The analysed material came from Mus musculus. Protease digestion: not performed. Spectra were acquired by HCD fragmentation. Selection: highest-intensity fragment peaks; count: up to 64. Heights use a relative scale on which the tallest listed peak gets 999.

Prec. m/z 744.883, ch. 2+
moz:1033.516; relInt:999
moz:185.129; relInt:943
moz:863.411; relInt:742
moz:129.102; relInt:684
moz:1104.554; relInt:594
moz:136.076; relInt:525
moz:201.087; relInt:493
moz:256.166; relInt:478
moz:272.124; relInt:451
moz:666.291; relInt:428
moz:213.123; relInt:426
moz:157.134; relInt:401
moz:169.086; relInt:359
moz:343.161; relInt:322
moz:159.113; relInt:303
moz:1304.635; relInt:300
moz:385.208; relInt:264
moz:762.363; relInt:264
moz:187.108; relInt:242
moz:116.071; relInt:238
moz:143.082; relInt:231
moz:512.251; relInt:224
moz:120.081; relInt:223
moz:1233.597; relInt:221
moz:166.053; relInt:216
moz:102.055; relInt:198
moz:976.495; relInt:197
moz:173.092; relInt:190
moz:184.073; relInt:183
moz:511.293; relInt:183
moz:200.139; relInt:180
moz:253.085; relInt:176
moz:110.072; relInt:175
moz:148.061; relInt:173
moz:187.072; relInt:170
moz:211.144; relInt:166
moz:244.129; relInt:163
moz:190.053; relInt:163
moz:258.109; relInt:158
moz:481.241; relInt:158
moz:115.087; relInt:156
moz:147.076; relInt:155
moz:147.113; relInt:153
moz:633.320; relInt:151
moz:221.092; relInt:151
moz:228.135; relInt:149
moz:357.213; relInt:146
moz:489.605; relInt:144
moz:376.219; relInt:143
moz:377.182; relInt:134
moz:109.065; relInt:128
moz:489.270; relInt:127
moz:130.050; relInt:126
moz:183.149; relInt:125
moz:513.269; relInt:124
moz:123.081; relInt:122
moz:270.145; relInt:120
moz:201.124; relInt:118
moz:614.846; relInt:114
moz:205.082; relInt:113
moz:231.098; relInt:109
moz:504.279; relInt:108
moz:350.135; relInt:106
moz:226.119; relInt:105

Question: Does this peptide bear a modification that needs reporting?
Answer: Nope.

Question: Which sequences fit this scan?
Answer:
1) IAAEAGLTEEQTQK (confidence 99%)

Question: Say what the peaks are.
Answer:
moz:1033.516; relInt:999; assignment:y9
moz:185.129; relInt:943; assignment:b2
moz:863.411; relInt:742; assignment:y7
moz:129.102; relInt:684; assignment:y1-H2O
moz:1104.554; relInt:594; assignment:y10
moz:136.076; relInt:525; assignment:none
moz:201.087; relInt:493; assignment:none
moz:256.166; relInt:478; assignment:b3
moz:272.124; relInt:451; assignment:internal-AAE
moz:666.291; relInt:428; assignment:none
moz:213.123; relInt:426; assignment:none
moz:157.134; relInt:401; assignment:a2
moz:169.086; relInt:359; assignment:none
moz:343.161; relInt:322; assignment:internal-AAEA
moz:159.113; relInt:303; assignment:none
moz:1304.635; relInt:300; assignment:y12
moz:385.208; relInt:264; assignment:b4
moz:762.363; relInt:264; assignment:y6
moz:187.108; relInt:242; assignment:none
moz:116.071; relInt:238; assignment:none
moz:143.082; relInt:231; assignment:none
moz:512.251; relInt:224; assignment:none
moz:120.081; relInt:223; assignment:none
moz:1233.597; relInt:221; assignment:y11
moz:166.053; relInt:216; assignment:none
moz:102.055; relInt:198; assignment:immonium E
moz:976.495; relInt:197; assignment:y8
moz:173.092; relInt:190; assignment:none
moz:184.073; relInt:183; assignment:none
moz:511.293; relInt:183; assignment:none
moz:200.139; relInt:180; assignment:none
moz:253.085; relInt:176; assignment:none
moz:110.072; relInt:175; assignment:none
moz:148.061; relInt:173; assignment:none
moz:187.072; relInt:170; assignment:none
moz:211.144; relInt:166; assignment:none
moz:244.129; relInt:163; assignment:none
moz:190.053; relInt:163; assignment:none
moz:258.109; relInt:158; assignment:internal-EAG
moz:481.241; relInt:158; assignment:none
moz:115.087; relInt:156; assignment:none
moz:147.076; relInt:155; assignment:none
moz:147.113; relInt:153; assignment:y1
moz:633.320; relInt:151; assignment:y5
moz:221.092; relInt:151; assignment:none
moz:228.135; relInt:149; assignment:none
moz:357.213; relInt:146; assignment:a4
moz:489.605; relInt:144; assignment:none
moz:376.219; relInt:143; assignment:y3
moz:377.182; relInt:134; assignment:none
moz:109.065; relInt:128; assignment:none
moz:489.270; relInt:127; assignment:none
moz:130.050; relInt:126; assignment:none
moz:183.149; relInt:125; assignment:none
moz:513.269; relInt:124; assignment:b6
moz:123.081; relInt:122; assignment:none
moz:270.145; relInt:120; assignment:none
moz:201.124; relInt:118; assignment:none
moz:614.846; relInt:114; assignment:none
moz:205.082; relInt:113; assignment:none
moz:231.098; relInt:109; assignment:none
moz:504.279; relInt:108; assignment:y4
moz:350.135; relInt:106; assignment:none
moz:226.119; relInt:105; assignment:none

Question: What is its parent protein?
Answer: Homeodomain-only protein (Hopx, Q8R1H0), residues 36 to 49.

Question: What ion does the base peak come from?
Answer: Peak at m/z 1033.516, assigned y9: the last 9 residues (GLTEEQTQK), charge 1+.

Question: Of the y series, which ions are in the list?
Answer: y1, y3, y4, y5, y6, y7, y8, y9, y10, y11 and y12.